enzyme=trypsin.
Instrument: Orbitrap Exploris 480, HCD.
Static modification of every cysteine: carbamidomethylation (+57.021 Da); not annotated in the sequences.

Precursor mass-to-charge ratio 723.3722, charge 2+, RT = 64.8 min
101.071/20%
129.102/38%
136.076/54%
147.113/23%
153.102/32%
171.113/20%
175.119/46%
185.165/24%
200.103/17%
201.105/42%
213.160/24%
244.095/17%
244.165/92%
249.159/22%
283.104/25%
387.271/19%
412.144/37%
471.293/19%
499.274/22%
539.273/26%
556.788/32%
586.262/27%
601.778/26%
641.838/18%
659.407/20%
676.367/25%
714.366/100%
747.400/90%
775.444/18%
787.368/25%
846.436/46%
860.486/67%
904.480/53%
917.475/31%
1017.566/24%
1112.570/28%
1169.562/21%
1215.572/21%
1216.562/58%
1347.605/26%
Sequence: QGNEIEVTMTVPK
Estimated probability: 0.99
Monoisotopic mass: 1444.7232 Da | Error: +4.6 ppm | Explained intensity: 33% | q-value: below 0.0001 | Neutral mass: 1444.730 Da
Assignments: a1 at 101.071 | y1-H2O at 129.102 | y1 at 147.113 | y2 at 244.165 | b3-NH3 at 283.104 | b4-NH3 at 412.144 | y6 at 676.367 | parent-H2O^2+ at 714.366 | y7 at 775.444 | y8 at 904.480 | y9 at 1017.566